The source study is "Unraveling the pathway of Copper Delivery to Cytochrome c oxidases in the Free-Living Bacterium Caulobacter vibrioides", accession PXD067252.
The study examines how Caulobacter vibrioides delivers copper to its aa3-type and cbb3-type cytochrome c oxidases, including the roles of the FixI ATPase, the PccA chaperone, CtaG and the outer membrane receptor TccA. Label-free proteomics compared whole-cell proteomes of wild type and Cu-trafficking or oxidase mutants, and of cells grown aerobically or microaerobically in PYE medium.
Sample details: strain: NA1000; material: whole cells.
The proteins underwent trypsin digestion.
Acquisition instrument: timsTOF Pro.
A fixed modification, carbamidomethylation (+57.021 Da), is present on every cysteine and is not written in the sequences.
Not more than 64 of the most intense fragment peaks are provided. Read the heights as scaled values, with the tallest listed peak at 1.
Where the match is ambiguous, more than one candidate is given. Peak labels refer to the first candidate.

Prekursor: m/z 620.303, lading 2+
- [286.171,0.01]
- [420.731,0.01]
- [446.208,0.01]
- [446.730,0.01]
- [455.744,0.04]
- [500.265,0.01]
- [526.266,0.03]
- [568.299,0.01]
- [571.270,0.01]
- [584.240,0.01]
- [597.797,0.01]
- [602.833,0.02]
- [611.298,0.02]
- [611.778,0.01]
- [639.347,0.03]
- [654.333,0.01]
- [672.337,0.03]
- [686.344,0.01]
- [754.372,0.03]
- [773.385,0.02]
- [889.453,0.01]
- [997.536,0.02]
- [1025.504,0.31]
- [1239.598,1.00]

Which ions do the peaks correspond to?
| m/z | ion |
|---|---|
| 526.266 | y(4) |
| 639.347 | y(5) +L |
| 754.372 | y(6) +D |
| 455.744 | y(7) 2+ +R |
| 1025.504 | y(8) +D |
| 446.730 | y(7)-H2O 2+ |
| 584.240 | b(5)-NH3 |
| 611.298 | precursor-H2O 2+ |
| 611.778 | precursor-NH3 2+ |
| 1239.598 | precursor |

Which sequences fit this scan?
1. VDDRDLYSTR (99%)

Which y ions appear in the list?
y4, y5, y6, y7 and y8.

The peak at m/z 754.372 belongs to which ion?
Identity of m/z 754.372: y(6) - the last 6 residues (DLYSTR), charge 1+.

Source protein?
TonB-dependent receptor (CCNA_03263, A0A0H3CCQ2), residues 223 to 232.

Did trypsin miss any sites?
1 (after R4).